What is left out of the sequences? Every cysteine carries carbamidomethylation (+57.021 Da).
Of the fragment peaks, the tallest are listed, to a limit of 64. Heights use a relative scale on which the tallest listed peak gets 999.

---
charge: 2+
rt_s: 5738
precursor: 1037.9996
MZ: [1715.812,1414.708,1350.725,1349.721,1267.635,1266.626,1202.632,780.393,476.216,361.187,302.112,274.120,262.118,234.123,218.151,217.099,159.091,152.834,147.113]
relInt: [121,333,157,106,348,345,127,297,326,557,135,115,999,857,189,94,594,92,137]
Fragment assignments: b2 (262.118) | a2 (234.123) | imm W (159.091) | b3 (361.187) | y12 M+1 (1267.635) | y12 (1266.626) | b4 (476.216) | y7 (780.393) | y2 (218.151) | y1 (147.113) | internal-DW (302.112) | y12-CH4SO (1202.632) | internal-DW-CO (274.120)
Interpretation: NFVDWFGSTQISNM[+15.9949]TIAK
Estimated probability: 0.90
PTMs: oxidation on M14 | Elemental formula: C93H139N23O29S | Calculated monoisotopic mass: 2073.9830 Da | Error: +0.8 ppm | Bonds covered: 7 of 17 | Order not shown by the fragments: N1-F2, W5-F6, G7-I11, S12-I16

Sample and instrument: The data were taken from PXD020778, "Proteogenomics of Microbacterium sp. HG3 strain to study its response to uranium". The sample was prepared from Microbacterium sp. Experimental condition: strain: HG3. Proteolytic enzyme: trypsin. MS instrument: Q Exactive HF.